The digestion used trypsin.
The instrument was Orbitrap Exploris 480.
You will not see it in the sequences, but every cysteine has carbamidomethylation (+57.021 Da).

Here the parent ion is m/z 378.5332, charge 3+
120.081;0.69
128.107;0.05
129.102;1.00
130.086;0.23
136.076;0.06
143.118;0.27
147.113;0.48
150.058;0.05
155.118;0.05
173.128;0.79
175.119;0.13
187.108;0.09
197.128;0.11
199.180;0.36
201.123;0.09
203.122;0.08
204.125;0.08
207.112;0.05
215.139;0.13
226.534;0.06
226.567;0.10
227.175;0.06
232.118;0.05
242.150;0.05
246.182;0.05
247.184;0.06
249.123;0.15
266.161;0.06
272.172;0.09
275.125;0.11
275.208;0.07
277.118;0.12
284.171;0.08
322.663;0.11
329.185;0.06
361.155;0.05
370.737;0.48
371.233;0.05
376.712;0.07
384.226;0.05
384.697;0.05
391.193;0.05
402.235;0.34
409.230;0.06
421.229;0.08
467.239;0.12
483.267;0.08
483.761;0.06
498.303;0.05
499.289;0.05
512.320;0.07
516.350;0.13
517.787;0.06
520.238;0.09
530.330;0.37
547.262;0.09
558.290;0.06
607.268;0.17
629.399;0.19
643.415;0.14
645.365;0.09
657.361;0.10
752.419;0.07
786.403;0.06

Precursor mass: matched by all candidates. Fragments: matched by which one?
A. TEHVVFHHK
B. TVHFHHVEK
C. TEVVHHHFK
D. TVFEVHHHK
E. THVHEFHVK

Choice D, TVFEVHHHK. b and y ions matched in the spectrum: 3 for A, 3 for B, 1 for C, 9 for D and 2 for E.

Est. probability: 99%
Fragment annotation: y_1-H2O (129.102) | a_2 (173.128) | immonium F (120.081) | y_1 (147.113) | y_1-NH3 (130.086) | y_7++ (467.239) | y_5 (657.361) | b_2 (201.123) | y_2 (284.171) | y_3 (421.229) | y_4 (558.290) | y_6 (786.403) | y_5++ (329.185) | y_2-H2O (266.161) | y_6-H2O++ (384.697)